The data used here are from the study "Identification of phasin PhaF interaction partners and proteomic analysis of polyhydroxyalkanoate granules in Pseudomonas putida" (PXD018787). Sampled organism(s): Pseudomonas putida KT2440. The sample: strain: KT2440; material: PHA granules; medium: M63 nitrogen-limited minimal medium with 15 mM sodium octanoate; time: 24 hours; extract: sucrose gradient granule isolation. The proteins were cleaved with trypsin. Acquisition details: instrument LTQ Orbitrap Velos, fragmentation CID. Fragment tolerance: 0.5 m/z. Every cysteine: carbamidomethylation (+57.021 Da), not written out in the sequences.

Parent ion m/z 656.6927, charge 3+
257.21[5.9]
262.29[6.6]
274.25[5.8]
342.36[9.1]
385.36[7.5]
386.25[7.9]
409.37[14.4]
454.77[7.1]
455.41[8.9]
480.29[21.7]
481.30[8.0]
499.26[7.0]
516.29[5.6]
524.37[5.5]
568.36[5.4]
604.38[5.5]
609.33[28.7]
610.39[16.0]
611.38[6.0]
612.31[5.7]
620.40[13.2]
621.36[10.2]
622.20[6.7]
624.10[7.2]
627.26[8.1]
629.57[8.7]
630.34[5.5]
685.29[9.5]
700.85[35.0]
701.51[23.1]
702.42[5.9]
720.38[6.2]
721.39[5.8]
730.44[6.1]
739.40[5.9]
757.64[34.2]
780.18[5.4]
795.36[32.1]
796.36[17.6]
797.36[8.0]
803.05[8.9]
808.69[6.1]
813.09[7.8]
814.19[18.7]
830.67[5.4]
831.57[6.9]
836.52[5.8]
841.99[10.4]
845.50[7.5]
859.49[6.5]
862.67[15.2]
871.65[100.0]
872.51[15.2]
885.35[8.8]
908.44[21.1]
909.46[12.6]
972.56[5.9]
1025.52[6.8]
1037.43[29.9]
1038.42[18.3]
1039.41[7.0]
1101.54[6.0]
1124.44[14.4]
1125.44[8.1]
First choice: LIDLLTPGN[Deamidated]ANAEEQLKK
Match confidence: tentative
Other possibilities: LIDLLTPGNAN[Deamidated]AEEQLKK, doubtful
Too few site-determining ions to place the modification firmly.
Fragment matches (first sequence): 257.21 = y2-H2O, 342.36 = b3, 455.41 = b4, 480.29 = y8²⁺, 516.29 = y4, 568.36 = b5, 700.85 = y13²⁺, 757.64 = y14²⁺, 814.19 = y15²⁺, 845.50 = y7, 862.67 = y16-H2O²⁺, 871.65 = y16²⁺